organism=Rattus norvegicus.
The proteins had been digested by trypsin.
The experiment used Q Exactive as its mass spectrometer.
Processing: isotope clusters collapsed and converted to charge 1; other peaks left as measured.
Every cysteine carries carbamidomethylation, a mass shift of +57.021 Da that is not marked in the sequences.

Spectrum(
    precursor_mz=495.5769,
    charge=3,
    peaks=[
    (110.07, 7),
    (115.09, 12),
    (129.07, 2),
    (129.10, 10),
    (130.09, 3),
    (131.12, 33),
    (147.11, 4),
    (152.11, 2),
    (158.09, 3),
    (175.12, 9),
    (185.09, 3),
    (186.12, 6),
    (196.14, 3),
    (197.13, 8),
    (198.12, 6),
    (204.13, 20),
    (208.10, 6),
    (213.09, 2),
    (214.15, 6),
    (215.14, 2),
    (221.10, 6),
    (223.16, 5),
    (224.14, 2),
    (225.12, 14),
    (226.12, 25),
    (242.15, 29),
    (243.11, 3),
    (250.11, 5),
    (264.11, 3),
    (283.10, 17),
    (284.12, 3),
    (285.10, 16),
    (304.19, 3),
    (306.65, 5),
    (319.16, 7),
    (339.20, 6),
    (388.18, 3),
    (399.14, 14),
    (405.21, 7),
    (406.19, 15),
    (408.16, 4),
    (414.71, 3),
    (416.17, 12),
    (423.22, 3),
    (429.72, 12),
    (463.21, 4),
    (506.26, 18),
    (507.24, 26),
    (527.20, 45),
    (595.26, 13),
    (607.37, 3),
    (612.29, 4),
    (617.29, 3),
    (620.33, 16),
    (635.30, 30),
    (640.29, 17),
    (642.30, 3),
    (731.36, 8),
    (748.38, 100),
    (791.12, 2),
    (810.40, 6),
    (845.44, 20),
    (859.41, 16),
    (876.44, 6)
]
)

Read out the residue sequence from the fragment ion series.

Precursor m/z 495.5769, charge 3+, neutral mass 1483.709 Da.

Series: y; read from: C-terminus; start: water plus a proton (19.018):
y1 147.11: +128.09 = K
y2 204.13: +57.02 = G
y3 319.16: +115.03 = D
y4 406.19: +87.03 = S
y5 507.24: +101.05 = T
y6 620.33: +113.09 = L/I
y7 748.38: +128.05 = Q
y8 845.44: +97.06 = P
End of the y ladder to MH+: 639.28 = a gap, not read here

b series from the N-terminal end, starting value H+ (1.007):
b2 285.10: +284.09 = perhaps H + M(+15.99) (order unknown)
b3 399.14: +114.04 = N
b4 527.20: +128.06 = Q
b5 640.29: +113.09 = L/I

What the steps support is <gap 284.09>NQLPQLTSDGK; they leave the rest open. Any L could be I.

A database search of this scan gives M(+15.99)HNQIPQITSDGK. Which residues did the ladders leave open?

284.09 = M(+15.99)H (calculated 284.094)
Calculated mass 1483.709 Da; observed 1483.709 Da.

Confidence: high, 99%
Fragment ions: 110.07 -> Imm-H, 129.10 -> y1-H2O+, 130.09 -> y1-NH3+, 147.11 -> y1+, 186.12 -> y2-H2O+, 197.13 -> internal IT-H2O, 198.12 -> internal PQ-CO, 204.13 -> y2+, 214.15 -> internal QI-CO, 215.14 -> internal IT, 221.10 -> b2-CH4SO+, 226.12 -> internal PQ, 242.15 -> internal QI, 243.11 -> internal NQ, 264.11 -> b4++, 285.10 -> b2+, 319.16 -> y3+, 339.20 -> internal QIP, 388.18 -> y4-H2O+, 399.14 -> b3+, 406.19 -> y4+, 414.71 -> y8-NH3++, 423.22 -> y8++, 463.21 -> b4-CH4SO+, 507.24 -> y5+, 527.20 -> b4+, 612.29 -> a5+, 620.33 -> y6+, 640.29 -> b5+, 642.30 -> internal PQITSD, 731.36 -> y7-NH3+, 748.38 -> y7+, 845.44 -> y8+